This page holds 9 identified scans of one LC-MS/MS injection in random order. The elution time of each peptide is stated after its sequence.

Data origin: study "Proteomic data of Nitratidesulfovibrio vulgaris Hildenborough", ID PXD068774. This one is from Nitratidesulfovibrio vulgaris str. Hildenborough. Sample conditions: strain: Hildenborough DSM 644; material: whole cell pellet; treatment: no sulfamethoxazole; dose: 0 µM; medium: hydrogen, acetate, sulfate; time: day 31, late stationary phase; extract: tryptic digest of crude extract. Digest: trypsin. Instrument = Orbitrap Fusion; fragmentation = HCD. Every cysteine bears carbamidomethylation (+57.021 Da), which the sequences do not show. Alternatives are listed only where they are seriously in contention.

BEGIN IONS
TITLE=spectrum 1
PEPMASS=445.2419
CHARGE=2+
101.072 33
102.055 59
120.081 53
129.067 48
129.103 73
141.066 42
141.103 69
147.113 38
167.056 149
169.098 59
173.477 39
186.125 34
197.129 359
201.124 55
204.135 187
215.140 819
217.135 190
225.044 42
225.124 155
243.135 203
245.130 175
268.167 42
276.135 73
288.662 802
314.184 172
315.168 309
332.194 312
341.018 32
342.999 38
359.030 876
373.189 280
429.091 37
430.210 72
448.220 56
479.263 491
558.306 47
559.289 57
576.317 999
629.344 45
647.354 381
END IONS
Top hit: ELAPFQGK (prob. 99%)
Fragment matches:
- immonium Q, 101.07
- a1, 102.06
- immonium F, 120.08
- y1-H2O, 129.10
- int. AP-CO, 141.10
- y1, 147.11
- int. AP, 169.10
- y2-H2O, 186.13
- y2, 204.14
- a2, 215.14
- int. PF-CO, 217.14
- b2-H2O, 225.12
- b2, 243.14
- int. PF, 245.13
- int. FQ, 276.14
- y5^2+, 288.66
- y3-H2O, 314.18
- y3-NH3, 315.17
- y3, 332.19
- int. PFQ, 373.19
- int. PFQG, 430.21
- y4, 479.26
- y5-NH3, 559.29
- y5, 576.32
- y6, 647.35
Elution time: 34.5 minutes

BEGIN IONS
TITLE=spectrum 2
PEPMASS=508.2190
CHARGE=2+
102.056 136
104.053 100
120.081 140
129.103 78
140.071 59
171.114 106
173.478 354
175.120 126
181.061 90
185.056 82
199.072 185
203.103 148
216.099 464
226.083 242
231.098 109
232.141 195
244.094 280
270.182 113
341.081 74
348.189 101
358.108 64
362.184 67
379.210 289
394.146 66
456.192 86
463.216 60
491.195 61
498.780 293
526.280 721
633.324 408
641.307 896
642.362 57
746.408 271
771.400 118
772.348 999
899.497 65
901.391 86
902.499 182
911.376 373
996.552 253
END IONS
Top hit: NEMDFFGR (prob. 99%)
Fragment matches:
- immonium E, 102.06
- immonium M, 104.05
- immonium F, 120.08
- y1, 175.12
- a2, 216.10
- b2-H2O, 226.08
- y2, 232.14
- b2, 244.09
- b3-NH3, 358.11
- y3-NH3, 362.18
- y3, 379.21
- int. MDF, 394.15
- y4, 526.28
- y5, 641.31
- y6, 772.35
- y7, 901.39
Elution time: 59.5 minutes

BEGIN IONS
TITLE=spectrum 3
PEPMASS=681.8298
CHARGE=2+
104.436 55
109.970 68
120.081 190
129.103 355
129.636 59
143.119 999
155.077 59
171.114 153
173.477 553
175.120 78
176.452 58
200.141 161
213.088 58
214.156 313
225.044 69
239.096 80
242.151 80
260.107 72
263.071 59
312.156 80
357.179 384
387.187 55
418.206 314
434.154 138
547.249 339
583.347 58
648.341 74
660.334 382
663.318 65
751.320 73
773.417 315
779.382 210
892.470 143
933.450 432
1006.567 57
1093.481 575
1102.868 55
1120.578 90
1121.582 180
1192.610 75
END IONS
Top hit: GLVCCLLEGADR (prob. 99%)
Fragment matches:
- a2, 143.12
- b2, 171.11
- y1, 175.12
- int. VC, 260.11
- y4, 418.21
- int. CCL, 434.15
- y5, 547.25
- y6, 660.33
- y7, 773.42
- y8, 933.45
- y9, 1093.48
Elution time: 99.4 minutes

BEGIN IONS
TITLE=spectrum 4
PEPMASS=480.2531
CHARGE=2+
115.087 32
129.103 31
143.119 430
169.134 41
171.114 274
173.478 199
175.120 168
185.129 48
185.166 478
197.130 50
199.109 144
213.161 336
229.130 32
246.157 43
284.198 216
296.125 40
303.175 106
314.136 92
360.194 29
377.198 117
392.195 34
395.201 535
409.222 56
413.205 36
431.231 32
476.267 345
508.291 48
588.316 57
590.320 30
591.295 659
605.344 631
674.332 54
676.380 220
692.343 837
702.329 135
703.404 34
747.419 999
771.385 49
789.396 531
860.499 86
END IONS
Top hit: GLPTDVMAR (prob. 99%)
Fragment matches:
- a2, 143.12
- b2, 171.11
- y1, 175.12
- int. PT, 199.11
- y2-NH3, 229.13
- y2, 246.16
- int. PTD-H2O, 296.13
- int. PTD, 314.14
- y3, 377.20
- y7^2+, 395.20
- int. PTDV, 413.21
- y4, 476.27
- y5, 591.30
- y6-H2O, 674.33
- y6, 692.34
- y7-H2O, 771.39
- y7, 789.40
Probably co-isolated: VLAAPVYAR (2+), giving b2 213.16, b3 284.20, y3 409.22, y4 508.29, y5 605.34, y6 676.38, y7 747.42, y8 860.50
Elution time: 38.3 minutes

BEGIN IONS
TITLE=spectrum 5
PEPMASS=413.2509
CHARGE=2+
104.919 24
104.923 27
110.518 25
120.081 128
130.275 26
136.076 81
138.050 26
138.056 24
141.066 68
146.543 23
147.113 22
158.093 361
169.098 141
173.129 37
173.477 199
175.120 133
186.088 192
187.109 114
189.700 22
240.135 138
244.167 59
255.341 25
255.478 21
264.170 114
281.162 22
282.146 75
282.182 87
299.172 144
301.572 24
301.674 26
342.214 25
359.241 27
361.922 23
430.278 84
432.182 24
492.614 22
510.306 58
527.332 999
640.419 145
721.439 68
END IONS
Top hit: NALPALAR (prob. 99%)
Fragment matches:
- a2, 158.09
- int. PA, 169.10
- y1, 175.12
- b2, 186.09
- y5^2+, 264.17
- b3-H2O, 281.16
- b3-NH3, 282.15
- int. ALP, 282.18
- b3, 299.17
- y3-NH3, 342.21
- y3, 359.24
- y4, 430.28
- y5-NH3, 510.31
- y5, 527.33
- y6, 640.42
Elution time: 35.2 minutes

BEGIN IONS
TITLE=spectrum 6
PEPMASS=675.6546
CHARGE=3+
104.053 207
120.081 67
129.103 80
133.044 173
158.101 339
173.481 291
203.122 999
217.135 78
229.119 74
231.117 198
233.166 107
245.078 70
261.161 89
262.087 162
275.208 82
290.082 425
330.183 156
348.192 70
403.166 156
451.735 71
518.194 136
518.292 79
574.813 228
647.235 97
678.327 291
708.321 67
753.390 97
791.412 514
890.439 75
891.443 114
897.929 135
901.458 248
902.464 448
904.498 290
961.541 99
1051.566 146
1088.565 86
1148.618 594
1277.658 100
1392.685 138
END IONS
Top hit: MVCELDEPFILCNEKK (prob. 99%)
Fragment matches:
- immonium M, 104.05
- immonium F, 120.08
- y1-H2O, 129.10
- immonium C(cam), 133.04
- a2, 203.12
- int. LD, 229.12
- b2, 231.12
- int. FI-CO, 233.17
- int. DE, 245.08
- int. FI, 261.16
- int. CE-CO, 262.09
- y2, 275.21
- int. CE, 290.08
- int. CEL, 403.17
- int. CELD, 518.19
- y4, 518.29
- y9^2+, 574.81
- y5, 678.33
- y12^2+, 753.39
- y6, 791.41
- y14^2+, 897.93
- y7, 904.50
- y8, 1051.57
- y9, 1148.62
- y10, 1277.66
- y11, 1392.69
Elution time: 85.8 minutes

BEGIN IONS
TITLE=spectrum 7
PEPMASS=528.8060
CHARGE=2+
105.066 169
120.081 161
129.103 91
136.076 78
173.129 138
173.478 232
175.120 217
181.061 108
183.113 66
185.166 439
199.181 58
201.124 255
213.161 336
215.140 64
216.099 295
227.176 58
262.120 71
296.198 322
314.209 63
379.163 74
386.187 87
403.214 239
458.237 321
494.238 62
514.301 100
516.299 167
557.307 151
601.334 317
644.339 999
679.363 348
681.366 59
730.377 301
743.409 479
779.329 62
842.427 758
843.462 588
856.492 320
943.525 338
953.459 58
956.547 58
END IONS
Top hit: ISLVSVGPER (prob. 99%)
Fragment matches:
- a2, 173.13
- y1, 175.12
- b2-H2O, 183.11
- b2, 201.12
- b3-H2O, 296.20
- b3, 314.21
- y4, 458.24
- y5, 557.31
- y6, 644.34
- y7, 743.41
- y8, 856.49
- y9, 943.53
Probably co-isolated: VLLESPIER (2+), giving b2 213.16, y4 514.30, y5 601.33, y6 730.38, y7 843.46, y8 956.55
Elution time: 48.8 minutes

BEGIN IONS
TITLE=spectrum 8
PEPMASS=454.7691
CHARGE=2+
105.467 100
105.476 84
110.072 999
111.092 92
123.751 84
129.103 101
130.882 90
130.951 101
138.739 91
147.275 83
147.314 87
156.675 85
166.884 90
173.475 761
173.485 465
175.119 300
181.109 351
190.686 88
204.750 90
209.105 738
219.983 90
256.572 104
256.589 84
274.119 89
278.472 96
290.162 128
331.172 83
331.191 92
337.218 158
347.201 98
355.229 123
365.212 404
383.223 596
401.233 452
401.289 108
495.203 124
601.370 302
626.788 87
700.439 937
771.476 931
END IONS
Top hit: HAVAELLR (prob. 98%)
Fragment matches:
- immonium H, 110.07
- y1, 175.12
- a2, 181.11
- b2, 209.11
- b3-H2O, 290.16
- y3, 401.29
- y5, 601.37
- y6, 700.44
- y7, 771.48
Elution time: 68.7 minutes

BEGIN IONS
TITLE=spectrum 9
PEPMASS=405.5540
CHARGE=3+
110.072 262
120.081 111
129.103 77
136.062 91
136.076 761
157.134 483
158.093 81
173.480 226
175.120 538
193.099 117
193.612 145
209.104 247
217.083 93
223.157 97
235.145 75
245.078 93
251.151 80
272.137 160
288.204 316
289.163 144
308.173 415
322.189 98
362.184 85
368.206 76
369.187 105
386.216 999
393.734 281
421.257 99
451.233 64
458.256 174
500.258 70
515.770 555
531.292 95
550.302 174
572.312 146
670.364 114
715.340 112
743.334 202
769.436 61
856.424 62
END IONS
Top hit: ALDEVRNEIR (prob. 99%)
Fragment matches:
- a2, 157.13
- y1-NH3, 158.09
- y1, 175.12
- y2, 288.20
- y6^2+, 393.73
- y7^2+, 458.26
- y8^2+, 515.77
- y4, 531.29
- y9^2+, 572.31
- y5-NH3, 670.36
- y6-NH3, 769.44
Probably co-isolated: VAHIEYDPNR (3+), giving y2 289.16, b3 308.17, y3 386.22, b4 421.26, b5 550.30
Elution time: 49.8 minutes